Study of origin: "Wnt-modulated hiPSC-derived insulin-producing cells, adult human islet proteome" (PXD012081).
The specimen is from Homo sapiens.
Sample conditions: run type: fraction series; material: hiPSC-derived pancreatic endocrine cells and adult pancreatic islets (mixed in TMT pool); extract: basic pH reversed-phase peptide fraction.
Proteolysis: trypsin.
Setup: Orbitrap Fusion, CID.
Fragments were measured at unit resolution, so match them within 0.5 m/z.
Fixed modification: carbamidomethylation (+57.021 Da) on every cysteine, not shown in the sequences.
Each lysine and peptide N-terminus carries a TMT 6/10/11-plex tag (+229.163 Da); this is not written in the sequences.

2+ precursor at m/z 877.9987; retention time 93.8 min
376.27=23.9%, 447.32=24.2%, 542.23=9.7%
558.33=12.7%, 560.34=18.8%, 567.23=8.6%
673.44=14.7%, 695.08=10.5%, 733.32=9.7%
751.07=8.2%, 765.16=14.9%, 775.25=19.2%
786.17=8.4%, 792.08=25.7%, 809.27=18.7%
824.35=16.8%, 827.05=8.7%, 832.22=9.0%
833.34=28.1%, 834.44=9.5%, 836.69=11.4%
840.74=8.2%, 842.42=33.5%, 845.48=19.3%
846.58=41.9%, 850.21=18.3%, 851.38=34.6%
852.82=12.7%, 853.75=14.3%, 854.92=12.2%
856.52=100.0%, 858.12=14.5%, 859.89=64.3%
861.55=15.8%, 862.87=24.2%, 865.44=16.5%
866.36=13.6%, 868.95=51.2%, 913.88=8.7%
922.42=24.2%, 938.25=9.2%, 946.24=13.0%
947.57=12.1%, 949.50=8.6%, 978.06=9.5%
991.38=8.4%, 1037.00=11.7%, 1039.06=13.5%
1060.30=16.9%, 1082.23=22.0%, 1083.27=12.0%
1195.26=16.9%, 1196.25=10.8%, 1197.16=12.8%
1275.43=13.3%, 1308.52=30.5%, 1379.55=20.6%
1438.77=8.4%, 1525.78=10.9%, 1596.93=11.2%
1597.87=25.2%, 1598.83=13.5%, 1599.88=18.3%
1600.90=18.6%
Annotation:
376.27  y1 +K
447.32  y2 +A
560.34  y3 +L
673.44  y4 +L
833.34  y5 +C
946.24  y6 +L
1060.30  y7 +N
1275.43  y9 +SQ
1438.77  y10 +Y
567.23  b3 +SYS
695.08  b4 +Q
809.27  b5 +N
922.42  b6 +L
1082.23  b7 +C
1195.26  b8 +L
1308.52  b9 +L
1379.55  b10 +A
542.23  y3-H2O
868.95  precursor-H2O++
834.44  y5 13C
1083.27  b7 13C
1196.25  b8 13C
Best hit: SYSQNLCLLAK
Chance of being right: 99%
Molecular formula: C72[13C]8H133N17[15N]2O22S
Calculated mass: 1753.9802 Da
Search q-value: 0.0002
Observed mass: 1753.983 Da